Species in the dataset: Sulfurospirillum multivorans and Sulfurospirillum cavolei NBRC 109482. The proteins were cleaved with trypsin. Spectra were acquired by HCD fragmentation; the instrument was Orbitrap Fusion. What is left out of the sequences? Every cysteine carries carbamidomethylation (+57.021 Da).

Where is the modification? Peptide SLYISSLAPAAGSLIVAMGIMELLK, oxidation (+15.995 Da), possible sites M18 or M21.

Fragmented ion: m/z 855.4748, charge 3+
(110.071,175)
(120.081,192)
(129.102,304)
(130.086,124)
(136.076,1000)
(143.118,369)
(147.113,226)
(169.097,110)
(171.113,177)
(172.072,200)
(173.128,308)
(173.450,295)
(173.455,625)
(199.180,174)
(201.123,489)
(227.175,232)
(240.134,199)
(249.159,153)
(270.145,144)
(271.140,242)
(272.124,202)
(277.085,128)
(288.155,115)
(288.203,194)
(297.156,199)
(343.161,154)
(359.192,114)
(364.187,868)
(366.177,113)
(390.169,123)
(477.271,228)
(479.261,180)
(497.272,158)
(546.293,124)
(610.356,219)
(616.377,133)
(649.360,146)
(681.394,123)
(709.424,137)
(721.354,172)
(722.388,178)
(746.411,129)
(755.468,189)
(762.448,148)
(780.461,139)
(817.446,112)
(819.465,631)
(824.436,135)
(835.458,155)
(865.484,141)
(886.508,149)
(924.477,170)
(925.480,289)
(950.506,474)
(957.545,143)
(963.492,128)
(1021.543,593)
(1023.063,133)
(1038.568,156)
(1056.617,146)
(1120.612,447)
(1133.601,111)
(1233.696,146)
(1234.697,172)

The fragment evidence, y5 at 649.360, y6 at 762.448 and y7 at 819.465, agrees with M21 but not with M18. M21 bears the modification, and the peptide is SLYISSLAPAAGSLIVAMGIM(+15.99)ELLK.

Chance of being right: 0.99
Assignments:
Y immonium 136.076
b3 364.187
y7 819.465
y9 1021.543
b2 201.123
y8 950.506
y10 1120.612
internal VA-CO 143.118
a2 173.128
y1-H2O 129.102
internal LI 227.175
b4 477.271
y1 147.113
internal APA 240.134
internal PAAG 297.156
y7-CH4SO 755.468
internal VA 171.113
internal LI-CO 199.180
y11 13C 1234.697
internal PAAGSL 497.272
b8 835.458
y8-CH4SO 886.508
y6 762.448
y10-CH4SO 1056.617
y11 1233.696
y5 649.360
internal ISS-H2O 270.145
y19²⁺ 957.545
y17²⁺ 865.484
b7-H2O 746.411
internal M(+15.99)E 277.085
y1-NH3 130.086
b5-H2O 546.293
internal IM(+15.99)E 390.169
internal ISS 288.155
internal SSLA 359.192
b8-H2O 817.446
internal AP 169.097